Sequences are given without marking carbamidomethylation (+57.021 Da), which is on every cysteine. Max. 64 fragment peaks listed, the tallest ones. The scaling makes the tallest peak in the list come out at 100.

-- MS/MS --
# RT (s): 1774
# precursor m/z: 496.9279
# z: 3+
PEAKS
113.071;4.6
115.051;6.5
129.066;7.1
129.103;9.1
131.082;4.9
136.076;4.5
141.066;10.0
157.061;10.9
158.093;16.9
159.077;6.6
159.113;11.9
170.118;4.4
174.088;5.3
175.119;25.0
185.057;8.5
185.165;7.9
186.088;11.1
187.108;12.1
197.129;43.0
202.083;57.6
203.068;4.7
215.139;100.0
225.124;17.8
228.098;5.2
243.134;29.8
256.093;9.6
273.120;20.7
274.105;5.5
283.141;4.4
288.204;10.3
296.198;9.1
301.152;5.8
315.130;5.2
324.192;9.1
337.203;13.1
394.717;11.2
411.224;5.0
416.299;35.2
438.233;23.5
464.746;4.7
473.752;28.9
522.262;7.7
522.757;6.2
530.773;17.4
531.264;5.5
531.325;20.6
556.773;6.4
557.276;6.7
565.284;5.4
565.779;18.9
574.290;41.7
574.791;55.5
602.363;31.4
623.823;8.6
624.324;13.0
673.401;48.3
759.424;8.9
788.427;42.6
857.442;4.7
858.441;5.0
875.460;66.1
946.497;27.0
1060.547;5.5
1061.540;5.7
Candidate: ELVSNASDAADKLR 99%
Modified residues: none
Molecular formula: C61H105N19O24
Calculated mass: 1487.7580 Da
Matched intensity: 86%
Order not fixed by the main ion series: E1-L2
Peak assignments:
* 131.082 = int(AS-CO)
* 141.066 = int(AS-H2O)
* 158.093 = y1-NH3
* 159.077 = int(AS)
* 159.113 = int(VS-CO)
* 174.088 = int(SN-CO)
* 175.119 = y1
* 185.057 = int(SD-H2O)
* 186.088 = int(NA)
* 187.108 = int(VS)
* 202.083 = int(SN)
* 203.068 = int(SD)
* 215.139 = a2
* 225.124 = b2-H2O
* 243.134 = b2
* 256.093 = int(ASD-H2O)
* 273.120 = int(SNA)
* 274.105 = int(ASD)
* 283.141 = int(VSN-H2O)
* 288.204 = y2
* 301.152 = int(VSN)
* 324.192 = b3-H2O
* 337.203 = y6 2+
* 394.717 = y7 2+
* 411.224 = b4-H2O
* 416.299 = y3
* 438.233 = y8 2+
* 464.746 = y9-H2O 2+
* 473.752 = y9 2+
* 522.262 = y10-NH3 2+
* 530.773 = y10 2+
* 531.325 = y4
* 565.284 = y11-H2O 2+
* 565.779 = y11-NH3 2+
* 574.290 = y11 2+
* 574.791 = y11 2+ iso1
* 602.363 = y5
* 623.823 = y12 2+
* 624.324 = y12 2+ iso1
* 673.401 = y6
* 788.427 = y7
* 857.442 = y8-H2O
* 858.441 = y8-NH3
* 875.460 = y8
* 946.497 = y9
* 1060.547 = y10

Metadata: The specimen is from Burkholderia sp. H5.7(2011). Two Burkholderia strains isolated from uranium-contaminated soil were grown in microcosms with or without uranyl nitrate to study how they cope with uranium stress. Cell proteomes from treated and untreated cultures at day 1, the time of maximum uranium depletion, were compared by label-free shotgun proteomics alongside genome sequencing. Sample details: strain: SRS-46; genome: SAMN08567954; material: cells; treatment: untreated (no uranium); dose: 0 µM uranium; time: 1 day; medium: 4 M medium with 0.04% yeast extract. The digestion used trypsin. Instrument | Q Exactive.